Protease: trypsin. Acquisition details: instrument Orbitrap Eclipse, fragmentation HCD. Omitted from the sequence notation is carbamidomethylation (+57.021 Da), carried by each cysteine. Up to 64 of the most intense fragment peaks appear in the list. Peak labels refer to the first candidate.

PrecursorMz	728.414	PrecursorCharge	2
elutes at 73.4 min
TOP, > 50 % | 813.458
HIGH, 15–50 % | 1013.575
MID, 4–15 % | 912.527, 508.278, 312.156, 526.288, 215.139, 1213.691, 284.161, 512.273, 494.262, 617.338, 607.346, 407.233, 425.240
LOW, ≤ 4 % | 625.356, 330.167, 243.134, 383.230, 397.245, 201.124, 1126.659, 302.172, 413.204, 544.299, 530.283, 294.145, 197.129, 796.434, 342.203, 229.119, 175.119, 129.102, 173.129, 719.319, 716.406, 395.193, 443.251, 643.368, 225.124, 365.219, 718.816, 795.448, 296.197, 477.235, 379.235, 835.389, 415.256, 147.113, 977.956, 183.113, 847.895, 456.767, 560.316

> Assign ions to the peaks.
175.119  y1+
560.316  y6+
617.338  y7+
716.406  y8+
813.458  y9+
407.233  y9++
912.527  y10+
456.767  y10++
1013.575  y11+
1126.659  y12+
1213.691  y13+
607.346  y13++
243.134  b2+
330.167  b3+
443.251  b4+
544.299  b5+
643.368  b6+
795.448  y9-H2O+
796.434  y9-NH3+
225.124  b2-H2O+
312.156  b3-H2O+
425.240  b4-H2O+
526.288  b5-H2O+
625.356  b6-H2O+
215.139  a2+
302.172  a3+
415.256  a4+
173.129  int. IS-CO
183.113  int. IS-H2O
197.129  int. VP
201.124  int. IS
296.197  int. VPV
397.245  int. TVPV

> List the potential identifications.
- EISLTVPVGGGASLR (secure)

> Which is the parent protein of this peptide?
Borealin (Cdca8, A0A8C2LQF1), residues 224 to 238.

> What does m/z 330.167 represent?
Peak m/z 330.167 -> b3+: the first 3 residues (EIS), charge 1+.

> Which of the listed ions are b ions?
b2, b3, b4, b5 and b6.